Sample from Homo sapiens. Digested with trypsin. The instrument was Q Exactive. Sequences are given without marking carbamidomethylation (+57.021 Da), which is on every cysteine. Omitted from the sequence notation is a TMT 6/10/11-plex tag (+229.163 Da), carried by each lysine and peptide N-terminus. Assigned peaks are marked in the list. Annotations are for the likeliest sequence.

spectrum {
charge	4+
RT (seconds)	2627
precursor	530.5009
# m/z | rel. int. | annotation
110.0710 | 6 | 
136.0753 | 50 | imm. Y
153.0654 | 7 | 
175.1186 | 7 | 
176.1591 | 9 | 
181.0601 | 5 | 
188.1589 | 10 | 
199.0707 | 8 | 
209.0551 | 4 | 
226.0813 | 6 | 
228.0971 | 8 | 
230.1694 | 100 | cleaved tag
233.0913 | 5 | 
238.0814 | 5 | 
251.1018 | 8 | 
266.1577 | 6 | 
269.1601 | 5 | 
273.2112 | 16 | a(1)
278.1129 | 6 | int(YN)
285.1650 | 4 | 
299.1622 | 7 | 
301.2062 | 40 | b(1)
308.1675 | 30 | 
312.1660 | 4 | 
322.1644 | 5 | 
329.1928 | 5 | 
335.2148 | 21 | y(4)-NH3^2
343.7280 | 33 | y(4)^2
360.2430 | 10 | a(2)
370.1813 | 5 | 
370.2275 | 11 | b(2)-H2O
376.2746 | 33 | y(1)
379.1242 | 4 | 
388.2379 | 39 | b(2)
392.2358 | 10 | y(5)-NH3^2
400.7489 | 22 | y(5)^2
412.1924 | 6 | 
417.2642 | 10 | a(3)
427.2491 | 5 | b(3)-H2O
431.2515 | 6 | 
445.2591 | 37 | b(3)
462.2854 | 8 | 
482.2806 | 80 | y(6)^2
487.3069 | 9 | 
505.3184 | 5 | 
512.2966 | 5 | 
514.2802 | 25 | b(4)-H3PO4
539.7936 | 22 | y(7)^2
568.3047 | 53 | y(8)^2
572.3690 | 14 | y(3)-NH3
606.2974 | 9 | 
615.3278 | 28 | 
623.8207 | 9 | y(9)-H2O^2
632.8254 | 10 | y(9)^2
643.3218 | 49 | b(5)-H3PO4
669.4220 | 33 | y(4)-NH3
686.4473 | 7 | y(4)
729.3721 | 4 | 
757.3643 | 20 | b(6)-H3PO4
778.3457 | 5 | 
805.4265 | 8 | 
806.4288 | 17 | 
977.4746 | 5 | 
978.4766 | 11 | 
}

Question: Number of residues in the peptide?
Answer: Peptide length = 15 residues.

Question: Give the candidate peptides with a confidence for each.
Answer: ASGS(+79.97)ENEGDYNPGRK - 0.98

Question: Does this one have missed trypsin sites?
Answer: Number missed: 1, directly after R14.

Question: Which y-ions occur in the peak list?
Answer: y1, y4, y5, y6, y7, y8 and y9.

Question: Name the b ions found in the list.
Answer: b1, b2 and b3.